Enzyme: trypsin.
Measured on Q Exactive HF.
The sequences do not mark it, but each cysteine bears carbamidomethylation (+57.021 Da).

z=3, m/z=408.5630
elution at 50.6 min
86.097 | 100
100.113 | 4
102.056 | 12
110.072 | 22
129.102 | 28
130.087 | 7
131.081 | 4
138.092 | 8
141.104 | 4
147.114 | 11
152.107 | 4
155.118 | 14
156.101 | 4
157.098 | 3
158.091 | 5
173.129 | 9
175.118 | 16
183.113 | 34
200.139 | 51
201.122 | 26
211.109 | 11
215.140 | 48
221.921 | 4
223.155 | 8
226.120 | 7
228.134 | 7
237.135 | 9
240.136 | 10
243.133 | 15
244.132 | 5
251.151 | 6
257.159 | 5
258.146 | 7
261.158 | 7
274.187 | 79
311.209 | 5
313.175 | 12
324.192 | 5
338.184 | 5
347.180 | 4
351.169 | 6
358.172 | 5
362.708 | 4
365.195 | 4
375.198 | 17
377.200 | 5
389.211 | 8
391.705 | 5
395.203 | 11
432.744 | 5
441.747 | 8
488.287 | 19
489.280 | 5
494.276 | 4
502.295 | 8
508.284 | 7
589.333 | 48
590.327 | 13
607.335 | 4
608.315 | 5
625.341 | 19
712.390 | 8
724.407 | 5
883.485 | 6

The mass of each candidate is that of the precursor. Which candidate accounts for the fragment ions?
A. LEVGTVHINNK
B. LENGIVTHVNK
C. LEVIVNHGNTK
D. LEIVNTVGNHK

A, peptide LEVGTVHINNK. Matched b and y fragment ions: 11 for A, 4 for B, 3 for C and 2 for D.

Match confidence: 99%
Peak labels: 147.114: y1, 261.158: y2, 131.081: y2(2+), 375.198: y3, 488.287: y4, 625.341: y5, 313.175: y5(2+), 724.407: y6, 362.708: y6(2+), 441.747: y8(2+), 243.133: b2, 129.102: y1-H2O, 130.087: y1-NH3, 244.132: y2-NH3, 358.172: y3-NH3, 608.315: y5-NH3, 432.744: y8-H2O(2+), 324.192: b3-H2O, 215.140: a2, 240.136: int. VGT-H2O, 258.146: int. VGT, 338.184: int. TVH, 365.195: int. HIN, 395.203: int. GTVH, 86.097: immonium L/I, 102.056: immonium E, 110.072: immonium H